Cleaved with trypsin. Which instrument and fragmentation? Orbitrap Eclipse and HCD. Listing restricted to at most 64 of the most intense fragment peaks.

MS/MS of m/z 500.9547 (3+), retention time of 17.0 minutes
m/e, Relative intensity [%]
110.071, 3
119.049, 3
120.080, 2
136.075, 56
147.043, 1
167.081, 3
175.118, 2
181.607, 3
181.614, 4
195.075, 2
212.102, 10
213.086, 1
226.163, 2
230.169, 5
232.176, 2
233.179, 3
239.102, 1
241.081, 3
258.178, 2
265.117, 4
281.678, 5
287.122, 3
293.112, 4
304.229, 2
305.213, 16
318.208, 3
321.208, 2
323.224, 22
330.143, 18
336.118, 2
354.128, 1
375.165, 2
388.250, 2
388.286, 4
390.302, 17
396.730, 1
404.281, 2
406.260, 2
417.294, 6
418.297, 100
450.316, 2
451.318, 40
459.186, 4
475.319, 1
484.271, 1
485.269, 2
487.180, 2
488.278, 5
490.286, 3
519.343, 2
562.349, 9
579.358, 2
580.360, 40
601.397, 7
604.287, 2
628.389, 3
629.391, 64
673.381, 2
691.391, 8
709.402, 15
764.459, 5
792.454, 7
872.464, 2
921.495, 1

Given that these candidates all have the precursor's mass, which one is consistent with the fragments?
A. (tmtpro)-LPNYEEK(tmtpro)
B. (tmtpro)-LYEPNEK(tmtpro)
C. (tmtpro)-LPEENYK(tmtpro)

The answer is (tmtpro)-LPNYEEK(tmtpro), option A. Count the b and y ions that match: 9 for A, 5 for B and 3 for C.

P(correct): 98%
Matched peaks: 136.075 -> imm. Y; 212.102 -> int. PN; 226.163 -> y1++; 265.117 -> int. YE-CO; 281.678 -> y2-H2O++; 293.112 -> int. YE; 305.213 -> intact tag; 375.165 -> int. PNY; 390.302 -> a1; 418.297 -> b1; 451.318 -> y1; 562.349 -> y2-H2O; 580.360 -> y2; 601.397 -> a3; 629.391 -> b3; 691.391 -> y3-H2O; 709.402 -> y3; 764.459 -> a4; 792.454 -> b4; 872.464 -> y4; 921.495 -> b5